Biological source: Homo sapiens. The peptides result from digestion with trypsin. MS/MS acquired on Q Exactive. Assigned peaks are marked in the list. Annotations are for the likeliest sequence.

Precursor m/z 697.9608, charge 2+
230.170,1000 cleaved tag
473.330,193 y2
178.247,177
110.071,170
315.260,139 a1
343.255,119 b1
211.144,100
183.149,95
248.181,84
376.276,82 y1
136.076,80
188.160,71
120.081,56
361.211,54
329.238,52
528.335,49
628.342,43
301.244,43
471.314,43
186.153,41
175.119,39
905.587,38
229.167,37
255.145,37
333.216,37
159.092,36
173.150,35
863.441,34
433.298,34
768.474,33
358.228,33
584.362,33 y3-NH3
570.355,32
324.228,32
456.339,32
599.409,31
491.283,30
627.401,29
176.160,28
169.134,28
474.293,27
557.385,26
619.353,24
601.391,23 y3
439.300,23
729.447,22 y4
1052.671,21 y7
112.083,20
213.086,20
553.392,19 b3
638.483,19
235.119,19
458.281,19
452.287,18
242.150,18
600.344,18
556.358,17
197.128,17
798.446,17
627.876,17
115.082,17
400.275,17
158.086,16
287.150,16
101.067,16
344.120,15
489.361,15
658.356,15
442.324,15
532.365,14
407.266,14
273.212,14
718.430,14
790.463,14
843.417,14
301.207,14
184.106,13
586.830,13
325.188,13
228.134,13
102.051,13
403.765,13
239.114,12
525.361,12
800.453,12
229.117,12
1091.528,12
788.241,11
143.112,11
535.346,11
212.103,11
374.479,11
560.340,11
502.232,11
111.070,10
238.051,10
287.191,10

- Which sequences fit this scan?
  1. (+229.16)-IPLLQQPK(+229.16) (confidence 0.98)

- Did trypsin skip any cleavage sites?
  Missed sites: 0.